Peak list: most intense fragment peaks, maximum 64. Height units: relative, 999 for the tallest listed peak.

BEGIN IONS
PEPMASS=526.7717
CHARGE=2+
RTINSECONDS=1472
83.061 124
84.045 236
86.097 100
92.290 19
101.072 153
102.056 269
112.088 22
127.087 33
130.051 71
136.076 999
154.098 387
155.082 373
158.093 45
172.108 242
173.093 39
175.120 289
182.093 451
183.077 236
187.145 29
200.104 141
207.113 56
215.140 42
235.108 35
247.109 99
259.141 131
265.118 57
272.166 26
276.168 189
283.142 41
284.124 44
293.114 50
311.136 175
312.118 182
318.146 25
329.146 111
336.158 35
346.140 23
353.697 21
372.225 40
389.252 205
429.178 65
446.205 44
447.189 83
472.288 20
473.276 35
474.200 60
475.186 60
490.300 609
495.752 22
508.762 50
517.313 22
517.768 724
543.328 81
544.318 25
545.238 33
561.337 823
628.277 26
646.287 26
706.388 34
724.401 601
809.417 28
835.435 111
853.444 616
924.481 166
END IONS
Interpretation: QAEYATLTR (confidence 99%)
PTMs: none | Molecular formula: C45H73N13O16 | Calculated monoisotopic mass: 1051.5298 Da | Bond coverage: 8 of 8 | Observed mass: 1051.529 Da
Matched peaks: 136.076 = immonium Y, 561.337 = y_5, 517.768 = precursor-H2O^2, 853.444 = y_7, 490.300 = y_4, 724.401 = y_6, 182.093 = b_2-H2O, 155.082 = AT-H2O internal, 175.120 = y_1, 102.056 = immonium E, 172.108 = a_2, 84.045 = immonium E-H2O, 183.077 = b_2-NH3, 389.252 = y_3, 276.168 = y_2, 312.118 = b_3-NH3, 311.136 = b_3-H2O, 924.481 = y_8, 101.072 = a_1, 200.104 = b_2, 259.141 = y_2-NH3, 835.435 = y_7-H2O, 329.146 = b_3, 86.097 = immonium L/I, 543.328 = y_5-H2O, 474.200 = b_4-H2O, 475.186 = b_4-NH3, 265.118 = EY-CO internal, 207.113 = YA-CO internal, 293.114 = EY internal, 158.093 = y_1-NH3, 215.140 = TL internal, 372.225 = y_3-NH3, 173.093 = AT internal, 235.108 = YA internal, 336.158 = YAT internal, 473.276 = y_4-NH3, 706.388 = y_6-H2O, 545.238 = b_5-H2O, 187.145 = TL-CO internal, 646.287 = b_6-H2O, 272.166 = y_5-H2O^2, 318.146 = YAT-H2O internal, 112.088 = immonium R-NH3, 353.697 = y_6-H2O^2, 472.288 = y_4-H2O

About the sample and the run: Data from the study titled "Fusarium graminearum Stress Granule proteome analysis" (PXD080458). The analysed material came from Fusarium graminearum. Sample conditions: extract: stress granule-enriched fraction. Digestion of the proteins employed trypsin. Acquisition was done on Q Exactive.